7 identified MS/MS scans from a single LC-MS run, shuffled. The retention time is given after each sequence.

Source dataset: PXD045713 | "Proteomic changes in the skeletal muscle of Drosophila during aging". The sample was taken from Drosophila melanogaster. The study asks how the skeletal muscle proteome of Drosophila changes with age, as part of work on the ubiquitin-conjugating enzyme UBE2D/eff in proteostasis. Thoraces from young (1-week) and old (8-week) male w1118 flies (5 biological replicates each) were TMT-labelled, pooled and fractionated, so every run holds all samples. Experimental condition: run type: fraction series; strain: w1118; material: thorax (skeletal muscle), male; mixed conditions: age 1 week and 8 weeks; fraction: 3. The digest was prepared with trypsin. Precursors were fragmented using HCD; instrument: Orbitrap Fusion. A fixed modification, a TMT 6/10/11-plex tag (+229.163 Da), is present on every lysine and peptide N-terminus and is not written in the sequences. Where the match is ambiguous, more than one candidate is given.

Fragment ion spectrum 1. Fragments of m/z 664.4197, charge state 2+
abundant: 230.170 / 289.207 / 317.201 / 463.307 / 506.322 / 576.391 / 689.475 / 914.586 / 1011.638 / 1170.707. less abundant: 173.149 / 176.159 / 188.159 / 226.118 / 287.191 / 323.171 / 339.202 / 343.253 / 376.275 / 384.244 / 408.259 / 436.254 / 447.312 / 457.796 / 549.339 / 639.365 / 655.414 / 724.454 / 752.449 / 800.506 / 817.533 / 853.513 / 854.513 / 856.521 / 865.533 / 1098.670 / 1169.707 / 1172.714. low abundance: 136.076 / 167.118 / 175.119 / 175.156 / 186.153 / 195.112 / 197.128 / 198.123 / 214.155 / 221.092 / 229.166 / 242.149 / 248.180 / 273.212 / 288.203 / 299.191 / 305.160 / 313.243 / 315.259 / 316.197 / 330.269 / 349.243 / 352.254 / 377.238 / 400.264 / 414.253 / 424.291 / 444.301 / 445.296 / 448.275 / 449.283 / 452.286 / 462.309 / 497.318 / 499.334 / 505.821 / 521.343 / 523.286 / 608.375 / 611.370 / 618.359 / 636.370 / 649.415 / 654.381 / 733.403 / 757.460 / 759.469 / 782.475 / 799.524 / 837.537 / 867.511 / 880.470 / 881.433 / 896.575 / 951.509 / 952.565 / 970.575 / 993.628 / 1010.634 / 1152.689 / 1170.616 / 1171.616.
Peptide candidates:
  SPPQLLSK, 99%
Marked peaks: 376.275: y1 | 463.307: y2 | 576.391: y3 | 689.475: y4 | 817.533: y5 | 914.586: y6 | 457.796: y6^2 | 1011.638: y7 | 506.322: y7^2 | 317.201: b1 | 414.253: b2 | 639.365: b4 | 752.449: b5 | 865.533: b6 | 952.565: b7 | 445.296: y2-H2O | 799.524: y5-H2O | 800.506: y5-NH3 | 400.264: y5-H2O^2 | 896.575: y6-H2O | 449.283: y6-NH3^2 | 993.628: y7-H2O | 497.318: y7-H2O^2 | 289.207: a1 | 611.370: a4 | 724.454: a5 | 837.537: a6 | 655.414: prec-H2O^2 | 167.118: int(PP-CO) | 195.112: int(PP) | 198.123: int(PQ-CO) | 214.155: int(QL-CO) | 226.118: int(PQ) | 242.149: int(QL) | 323.171: int(PPQ) | 339.202: int(PQL) | 436.254: int(PPQL) | 452.286: int(PQLL) | 549.339: int(PPQLL) | 636.370: int(PPQLLS) | 230.170: whole tag
Eluted at 61.8 min

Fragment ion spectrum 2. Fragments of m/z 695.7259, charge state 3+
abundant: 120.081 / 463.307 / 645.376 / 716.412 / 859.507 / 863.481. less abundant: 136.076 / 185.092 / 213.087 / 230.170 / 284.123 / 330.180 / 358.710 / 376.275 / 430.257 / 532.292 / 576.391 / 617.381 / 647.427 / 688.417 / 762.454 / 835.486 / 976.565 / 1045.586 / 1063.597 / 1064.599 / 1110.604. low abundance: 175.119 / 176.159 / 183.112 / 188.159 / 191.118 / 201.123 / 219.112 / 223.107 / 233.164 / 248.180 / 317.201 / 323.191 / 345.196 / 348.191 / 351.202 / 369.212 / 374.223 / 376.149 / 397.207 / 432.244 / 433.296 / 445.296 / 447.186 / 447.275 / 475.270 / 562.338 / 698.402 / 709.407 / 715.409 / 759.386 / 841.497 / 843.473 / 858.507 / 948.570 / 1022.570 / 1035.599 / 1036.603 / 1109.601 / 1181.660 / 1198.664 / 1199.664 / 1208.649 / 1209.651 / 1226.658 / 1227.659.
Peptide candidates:
  SGTGLAFISYPDAISK, 99%
Marked peaks: 376.275: y1 | 463.307: y2 | 576.391: y3 | 647.427: y4 | 762.454: y5 | 859.507: y6 | 430.257: y6^2 | 1022.570: y7 | 1109.601: y8 | 317.201: b1 | 374.223: b2 | 475.270: b3 | 532.292: b4 | 645.376: b5 | 716.412: b6 | 863.481: b7 | 976.565: b8 | 1063.597: b9 | 1226.658: b10 | 445.296: y2-H2O | 841.497: y6-H2O | 698.402: b6-H2O | 1045.586: b9-H2O | 1208.649: b10-H2O | 447.275: a3 | 617.381: a5 | 688.417: a6 | 835.486: a7 | 948.570: a8 | 1035.599: a9 | 1198.664: a10 | 183.112: int(IS-H2O) | 185.092: int(PD-CO) | 191.118: int(AF-CO) | 201.123: int(IS) | 213.087: int(PD) | 219.112: int(AF) | 284.123: int(PDA) | 330.180: int(FIS-H2O) | 348.191: int(FIS) | 376.149: int(YPD) | 397.207: int(PDAI) | 447.186: int(YPDA) | 120.081: Imm-F | 136.076: Imm-Y | 230.170: whole tag | 1036.603: a9 iso1 | 1064.599: b9 iso1 | 1110.604: y8 iso1 | 1199.664: a10 iso1 | 1209.651: b10-H2O iso1 | 1227.659: b10 iso1
Eluted at 105.5 min

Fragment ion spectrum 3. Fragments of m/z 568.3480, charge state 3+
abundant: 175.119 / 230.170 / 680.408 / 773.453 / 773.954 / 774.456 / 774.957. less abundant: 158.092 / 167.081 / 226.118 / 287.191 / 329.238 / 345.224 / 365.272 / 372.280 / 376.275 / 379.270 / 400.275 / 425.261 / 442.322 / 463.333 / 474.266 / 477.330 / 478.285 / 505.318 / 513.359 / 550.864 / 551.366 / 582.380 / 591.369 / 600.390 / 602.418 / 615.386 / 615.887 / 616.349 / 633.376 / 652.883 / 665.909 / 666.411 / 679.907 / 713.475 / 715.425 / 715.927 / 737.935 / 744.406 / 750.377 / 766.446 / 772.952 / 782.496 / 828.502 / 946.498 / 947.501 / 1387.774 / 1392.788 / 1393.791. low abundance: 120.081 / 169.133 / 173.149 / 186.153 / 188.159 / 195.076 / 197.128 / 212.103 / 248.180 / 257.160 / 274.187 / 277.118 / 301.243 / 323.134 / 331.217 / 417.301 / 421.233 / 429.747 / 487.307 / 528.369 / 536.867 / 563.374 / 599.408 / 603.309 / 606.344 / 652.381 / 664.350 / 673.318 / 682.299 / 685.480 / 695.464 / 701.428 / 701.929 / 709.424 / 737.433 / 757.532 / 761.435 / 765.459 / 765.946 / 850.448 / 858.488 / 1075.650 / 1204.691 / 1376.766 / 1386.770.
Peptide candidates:
  GLKPVFEEAVR, 99%
Marked peaks: 175.119: y1 | 274.187: y2 | 345.224: y3 | 474.266: y4 | 603.309: y5 | 750.377: y6 | 946.498: y8 | 652.381: y9^2 | 287.191: b1 | 400.275: b2 | 757.532: b3 | 379.270: b3^2 | 477.330: b5^2 | 550.864: b6^2 | 615.386: b7^2 | 679.907: b8^2 | 715.425: b9^2 | 158.092: y1-NH3 | 257.160: y2-NH3 | 372.280: a2 | 673.318: int(PVFEEA) | 120.081: Imm-F | 230.170: whole tag | 551.366: b6^2 iso1 | 947.501: y8 iso1
Eluted at 71.8 min

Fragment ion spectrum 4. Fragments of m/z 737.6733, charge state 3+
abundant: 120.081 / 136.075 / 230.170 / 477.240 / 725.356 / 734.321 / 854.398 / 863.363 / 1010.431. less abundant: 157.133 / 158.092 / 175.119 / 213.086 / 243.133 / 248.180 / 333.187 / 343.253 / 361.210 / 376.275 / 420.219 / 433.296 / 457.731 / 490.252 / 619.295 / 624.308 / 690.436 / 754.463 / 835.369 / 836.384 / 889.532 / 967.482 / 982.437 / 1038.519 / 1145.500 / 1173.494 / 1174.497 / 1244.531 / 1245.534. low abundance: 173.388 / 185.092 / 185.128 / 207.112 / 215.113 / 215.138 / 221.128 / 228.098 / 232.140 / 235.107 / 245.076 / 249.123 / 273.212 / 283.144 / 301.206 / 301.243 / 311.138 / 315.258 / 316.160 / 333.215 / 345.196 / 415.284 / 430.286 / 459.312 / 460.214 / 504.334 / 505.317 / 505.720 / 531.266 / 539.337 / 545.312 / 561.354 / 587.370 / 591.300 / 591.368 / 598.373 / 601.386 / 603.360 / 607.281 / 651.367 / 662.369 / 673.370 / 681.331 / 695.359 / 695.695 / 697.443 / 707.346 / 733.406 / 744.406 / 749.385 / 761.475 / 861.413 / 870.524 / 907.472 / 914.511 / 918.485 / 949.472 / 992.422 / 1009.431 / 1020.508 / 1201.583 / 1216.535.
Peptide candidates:
  MEEDEFYAIETFGSTGR, 99%
Marked peaks: 175.119: y1 | 232.140: y2 | 333.187: y3 | 420.219: y4 | 477.240: y5 | 624.308: y6 | 725.356: y7 | 854.398: y8 | 967.482: y9 | 1038.519: y10 | 1201.583: y11 | 361.210: b1 | 490.252: b2 | 619.295: b3 | 734.321: b4 | 863.363: b5 | 1010.431: b6 | 1173.494: b7 | 1244.531: b8 | 158.092: y1-NH3 | 215.113: y2-NH3 | 316.160: y3-NH3 | 460.214: y5-NH3 | 607.281: y6-NH3 | 707.346: y7-H2O | 836.384: y8-H2O | 949.472: y9-H2O | 1020.508: y10-H2O | 992.422: b6-H2O | 333.215: a1 | 591.300: a3 | 835.369: a5 | 982.437: a6 | 1145.500: a7 | 1216.535: a8 | 157.133: int(AI-CO) | 185.128: int(AI) | 207.112: int(YA-CO) | 215.138: int(IE-CO) | 221.128: int(TF-CO) | 235.107: int(YA) | 243.133: int(IE) | 245.076: int(ED) | 249.123: int(TF) | 283.144: int(FY-CO) | 311.138: int(FY) | 120.081: Imm-F | 136.075: Imm-Y | 230.170: whole tag | 1174.497: b7 iso1 | 1245.534: b8 iso1
Eluted at 102.4 min

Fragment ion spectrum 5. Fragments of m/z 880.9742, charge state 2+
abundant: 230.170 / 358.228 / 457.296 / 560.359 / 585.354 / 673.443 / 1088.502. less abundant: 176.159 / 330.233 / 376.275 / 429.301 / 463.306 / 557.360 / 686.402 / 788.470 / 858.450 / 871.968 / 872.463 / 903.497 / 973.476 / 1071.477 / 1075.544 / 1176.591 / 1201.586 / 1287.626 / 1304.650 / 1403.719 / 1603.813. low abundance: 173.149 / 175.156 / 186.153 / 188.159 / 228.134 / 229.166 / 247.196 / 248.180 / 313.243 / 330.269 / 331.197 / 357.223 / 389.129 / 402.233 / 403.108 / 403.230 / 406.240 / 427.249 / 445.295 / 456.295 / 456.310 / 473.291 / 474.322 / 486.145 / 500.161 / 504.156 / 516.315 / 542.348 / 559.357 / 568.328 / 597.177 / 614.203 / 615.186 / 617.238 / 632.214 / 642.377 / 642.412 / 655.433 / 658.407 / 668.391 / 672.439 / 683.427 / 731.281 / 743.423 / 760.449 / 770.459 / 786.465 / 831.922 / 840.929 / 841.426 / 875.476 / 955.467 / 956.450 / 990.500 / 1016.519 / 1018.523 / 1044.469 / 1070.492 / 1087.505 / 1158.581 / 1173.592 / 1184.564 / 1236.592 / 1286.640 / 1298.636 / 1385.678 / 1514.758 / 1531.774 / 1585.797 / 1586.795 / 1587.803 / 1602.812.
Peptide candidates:
  QVQTGDDDLPSK, 99%
Marked peaks: 376.275: y1 | 463.306: y2 | 560.359: y3 | 673.443: y4 | 788.470: y5 | 903.497: y6 | 1018.523: y7 | 1075.544: y8 | 1176.591: y9 | 1304.650: y10 | 1403.719: y11 | 358.228: b1 | 457.296: b2 | 585.354: b3 | 686.402: b4 | 743.423: b5 | 858.450: b6 | 973.476: b7 | 1088.502: b8 | 1201.586: b9 | 1298.636: b10 | 1385.678: b11 | 445.295: y2-H2O | 542.348: y3-H2O | 655.433: y4-H2O | 770.459: y5-H2O | 1158.581: y9-H2O | 1286.640: y10-H2O | 1287.626: y10-NH3 | 568.328: b3-NH3 | 668.391: b4-H2O | 841.426: b6-NH3 | 955.467: b7-H2O | 956.450: b7-NH3 | 1070.492: b8-H2O | 1071.477: b8-NH3 | 1184.564: b9-NH3 | 330.233: a1 | 429.301: a2 | 557.360: a3 | 658.407: a4 | 1173.592: a9 | 871.968: prec-H2O^2 | 872.463: prec-NH3^2 | 228.134: int(VQ) | 389.129: int(TGDD) | 403.108: int(GDDD) | 230.170: whole tag
Eluted at 40.2 min

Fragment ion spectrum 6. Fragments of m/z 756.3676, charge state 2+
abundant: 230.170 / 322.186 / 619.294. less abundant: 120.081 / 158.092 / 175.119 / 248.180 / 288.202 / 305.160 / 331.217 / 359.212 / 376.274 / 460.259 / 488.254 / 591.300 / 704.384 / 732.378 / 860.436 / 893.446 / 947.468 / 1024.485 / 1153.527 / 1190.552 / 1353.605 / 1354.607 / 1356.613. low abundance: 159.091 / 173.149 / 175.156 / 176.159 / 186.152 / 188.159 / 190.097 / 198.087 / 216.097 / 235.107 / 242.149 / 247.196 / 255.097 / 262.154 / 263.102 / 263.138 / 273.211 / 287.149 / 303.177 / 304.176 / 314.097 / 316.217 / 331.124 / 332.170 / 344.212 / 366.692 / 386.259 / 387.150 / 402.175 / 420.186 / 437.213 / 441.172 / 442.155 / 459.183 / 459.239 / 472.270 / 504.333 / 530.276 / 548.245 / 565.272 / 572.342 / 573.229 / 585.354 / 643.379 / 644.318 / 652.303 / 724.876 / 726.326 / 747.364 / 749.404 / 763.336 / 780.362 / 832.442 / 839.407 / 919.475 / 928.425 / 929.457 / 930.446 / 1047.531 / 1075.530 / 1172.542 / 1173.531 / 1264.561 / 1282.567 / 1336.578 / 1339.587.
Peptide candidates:
  EEMLQSQDFR, 99%
Marked peaks: 175.119: y1 | 322.186: y2 | 437.213: y3 | 565.272: y4 | 652.303: y5 | 780.362: y6 | 893.446: y7 | 1024.485: y8 | 1153.527: y9 | 359.212: b1 | 488.254: b2 | 619.294: b3 | 732.378: b4 | 860.436: b5 | 947.468: b6 | 1075.530: b7 | 1190.552: b8 | 158.092: y1-NH3 | 304.176: y2-H2O | 305.160: y2-NH3 | 420.186: y3-NH3 | 548.245: y4-NH3 | 763.336: y6-NH3 | 929.457: b6-H2O | 930.446: b6-NH3 | 1172.542: b8-H2O | 1173.531: b8-NH3 | 331.217: a1 | 460.259: a2 | 591.300: a3 | 704.384: a4 | 832.442: a5 | 919.475: a6 | 1047.531: a7 | 747.364: prec-H2O^2 | 198.087: int(QS-H2O) | 216.097: int(QS) | 235.107: int(DF-CO) | 242.149: int(LQ) | 263.102: int(DF) | 331.124: int(SQD) | 459.183: int(QSQD) | 120.081: Imm-F | 230.170: whole tag
Eluted at 47.6 min

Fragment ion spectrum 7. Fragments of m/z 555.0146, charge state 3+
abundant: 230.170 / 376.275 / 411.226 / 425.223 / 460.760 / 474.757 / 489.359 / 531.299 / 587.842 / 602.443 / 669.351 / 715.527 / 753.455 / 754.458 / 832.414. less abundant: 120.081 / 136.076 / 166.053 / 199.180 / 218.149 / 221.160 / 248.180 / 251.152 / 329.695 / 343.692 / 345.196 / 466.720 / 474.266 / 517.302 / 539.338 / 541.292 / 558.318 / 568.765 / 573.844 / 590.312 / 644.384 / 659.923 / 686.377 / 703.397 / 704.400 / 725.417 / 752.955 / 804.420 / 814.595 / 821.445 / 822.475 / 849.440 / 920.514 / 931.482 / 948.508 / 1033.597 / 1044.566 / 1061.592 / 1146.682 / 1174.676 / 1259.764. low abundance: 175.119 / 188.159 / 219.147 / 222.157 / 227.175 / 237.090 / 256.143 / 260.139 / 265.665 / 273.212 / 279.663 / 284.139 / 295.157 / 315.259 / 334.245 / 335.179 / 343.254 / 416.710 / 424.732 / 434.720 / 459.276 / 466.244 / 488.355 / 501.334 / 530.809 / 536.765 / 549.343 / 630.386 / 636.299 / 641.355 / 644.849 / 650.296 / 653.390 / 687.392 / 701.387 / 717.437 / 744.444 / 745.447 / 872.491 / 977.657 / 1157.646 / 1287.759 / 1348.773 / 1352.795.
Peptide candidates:
  DRGQYVLLIK, 99%
Marked peaks: 376.275: y1 | 489.359: y2 | 602.443: y3 | 715.527: y4 | 814.595: y5 | 977.657: y6 | 659.923: y9^2 | 345.196: b1 | 251.152: b2^2 | 558.318: b3 | 279.663: b3^2 | 686.377: b4 | 343.692: b4^2 | 849.440: b5 | 425.223: b5^2 | 948.508: b6 | 474.757: b6^2 | 1061.592: b7 | 531.299: b7^2 | 1174.676: b8 | 587.842: b8^2 | 1287.759: b9 | 644.384: b9^2 | 541.292: b3-NH3 | 669.351: b4-NH3 | 335.179: b4-NH3^2 | 832.414: b5-NH3 | 416.710: b5-NH3^2 | 931.482: b6-NH3 | 466.244: b6-NH3^2 | 1044.566: b7-NH3 | 1157.646: b8-NH3 | 821.445: a5 | 920.514: a6 | 1033.597: a7 | 1146.682: a8 | 1259.764: a9 | 549.343: prec-NH3^3 | 199.180: int(LL-CO) | 227.175: int(LL) | 136.076: Imm-Y | 230.170: whole tag
Eluted at 73.5 min